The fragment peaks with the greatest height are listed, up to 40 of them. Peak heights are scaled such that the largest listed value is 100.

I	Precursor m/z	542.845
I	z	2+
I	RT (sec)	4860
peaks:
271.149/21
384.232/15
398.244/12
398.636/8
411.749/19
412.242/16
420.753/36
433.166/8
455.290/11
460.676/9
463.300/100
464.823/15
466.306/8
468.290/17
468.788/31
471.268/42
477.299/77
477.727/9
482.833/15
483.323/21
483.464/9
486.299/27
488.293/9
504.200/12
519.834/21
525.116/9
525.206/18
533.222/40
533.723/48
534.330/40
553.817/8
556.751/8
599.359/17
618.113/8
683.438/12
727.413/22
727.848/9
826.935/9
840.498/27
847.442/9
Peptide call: NRLSKQLLL
How sure: probable
Other candidates: INRKSQLII (unlikely)
Modified residues: none
Molecular formula: C48H89N15O13
Matched intensity: 45%
Bonds covered: 7 of 8
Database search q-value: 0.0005
Taxon: Homo sapiens
Residues the ladder does not order: N1-R2
Fragment ions under the best match: 271.15 is b2, 384.23 is b3, 411.75 is b7-H2O^2, 412.24 is b7-NH3^2, 420.75 is b7^2, 468.29 is b8-H2O^2, 471.27 is b4, 477.30 is b8^2, 483.32 is internal KQLL, 534.33 is precursor-NH3^2, 599.36 is b5, 683.44 is y6-H2O, 727.41 is b6, 840.50 is b7

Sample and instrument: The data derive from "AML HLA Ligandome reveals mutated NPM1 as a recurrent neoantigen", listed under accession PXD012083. The sample derives from Homo sapiens. Conditions of this sample: material: peripheral blood mononuclear cells; clinical group: acute myeloid leukemia; extract: HLA-bound peptides (immunoprecipitation). The workflow contained no protease digestion step. The fragmentation method was CID.